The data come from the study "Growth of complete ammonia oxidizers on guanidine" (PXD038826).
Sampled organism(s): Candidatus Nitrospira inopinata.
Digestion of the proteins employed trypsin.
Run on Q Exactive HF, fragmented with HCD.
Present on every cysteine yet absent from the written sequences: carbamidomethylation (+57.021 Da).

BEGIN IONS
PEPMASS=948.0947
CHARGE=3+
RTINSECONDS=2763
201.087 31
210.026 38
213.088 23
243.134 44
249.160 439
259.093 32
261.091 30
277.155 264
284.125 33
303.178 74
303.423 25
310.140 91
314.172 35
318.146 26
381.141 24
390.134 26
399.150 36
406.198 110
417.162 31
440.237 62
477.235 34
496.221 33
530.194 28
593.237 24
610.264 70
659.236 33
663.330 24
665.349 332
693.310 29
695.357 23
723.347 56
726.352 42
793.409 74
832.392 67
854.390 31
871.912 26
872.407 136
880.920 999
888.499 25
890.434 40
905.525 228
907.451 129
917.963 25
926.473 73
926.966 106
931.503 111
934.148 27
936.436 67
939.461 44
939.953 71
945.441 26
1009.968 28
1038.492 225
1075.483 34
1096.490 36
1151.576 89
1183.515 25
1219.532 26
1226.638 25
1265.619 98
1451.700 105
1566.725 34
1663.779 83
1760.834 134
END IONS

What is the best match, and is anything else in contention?
- YLEATDMEEPPDWNIMNQPQHQR | 0.99

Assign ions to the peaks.
201.087 internal EA; 213.088 internal PD; 243.134 internal LE; 249.160 a2; 259.093 internal EE; 261.091 internal ME; 277.155 b2; 303.178 y2; 310.140 internal PPD; 314.172 internal LEA; 390.134 internal MEE; 406.198 b3; 417.162 internal EATD; 440.237 y3; 477.235 b4; 496.221 internal PPDW; 610.264 internal PPDWN; 665.349 y5; 693.310 b6; 723.347 internal PPDWNI; 726.352 y11^2; 793.409 y6; 832.392 y13^2; 871.912 y14-H2O^2; 872.407 y14-NH3^2; 880.920 y14^2; 907.451 y7; 936.436 y15-H2O^2; 945.441 y15^2; 1009.968 y16^2; 1038.492 y8; 1075.483 y17^2; 1151.576 y9; 1183.515 y19^2; 1265.619 y10; 1451.700 y11; 1566.725 y12; 1663.779 y13; 1760.834 y14